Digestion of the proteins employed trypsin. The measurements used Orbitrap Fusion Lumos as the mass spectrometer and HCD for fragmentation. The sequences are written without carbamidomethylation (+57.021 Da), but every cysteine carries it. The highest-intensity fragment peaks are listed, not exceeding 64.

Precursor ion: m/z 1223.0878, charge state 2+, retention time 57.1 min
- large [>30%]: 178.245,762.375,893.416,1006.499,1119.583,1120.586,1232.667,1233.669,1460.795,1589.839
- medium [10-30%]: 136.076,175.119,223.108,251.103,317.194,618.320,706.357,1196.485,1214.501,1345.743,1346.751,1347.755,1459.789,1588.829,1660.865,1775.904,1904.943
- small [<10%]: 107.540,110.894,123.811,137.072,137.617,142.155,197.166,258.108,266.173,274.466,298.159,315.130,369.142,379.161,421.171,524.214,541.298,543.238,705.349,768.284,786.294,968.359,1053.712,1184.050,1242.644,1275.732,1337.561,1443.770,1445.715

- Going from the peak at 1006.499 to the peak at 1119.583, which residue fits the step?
  The gap is 113.084, which matches leucine or isoleucine (L/I), residue mass 113.084.

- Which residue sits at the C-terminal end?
  Arginine [R].

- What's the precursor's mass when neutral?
  Taking the proton mass 1.00728 off the m/z and then multiplying by 2 gives 2444.161 Da.

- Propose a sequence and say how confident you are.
  SYYGAEDAENIIILMGSATEAAR
Probability correct: 99%

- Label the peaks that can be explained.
  m/z 175.119: y1
m/z 317.194: y3
m/z 618.320: y6
m/z 705.349: y7
m/z 762.375: y8
m/z 893.416: y9
m/z 1006.499: y10
m/z 1119.583: y11
m/z 1232.667: y12
m/z 1345.743: y13
m/z 1459.789: y14
m/z 1588.829: y15
m/z 251.103: b2
m/z 786.294: b7
m/z 524.214: b5-H2O
m/z 768.284: b7-H2O
m/z 968.359: b9-H2O
m/z 1196.485: b11-NH3
m/z 223.108: a2
m/z 258.108: internal GAE
m/z 315.130: internal AEN
m/z 421.171: internal YGAE
m/z 136.076: immonium Y
m/z 1346.751: y13 iso1
m/z 1347.755: y13 iso2

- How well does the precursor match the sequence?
  Calculated m/z 1223.0838 implies an error of +3.3 ppm.

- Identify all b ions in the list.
  b2 and b7.

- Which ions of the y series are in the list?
  y1, y3, y6, y7, y8, y9, y10, y11, y12, y13, y14 and y15.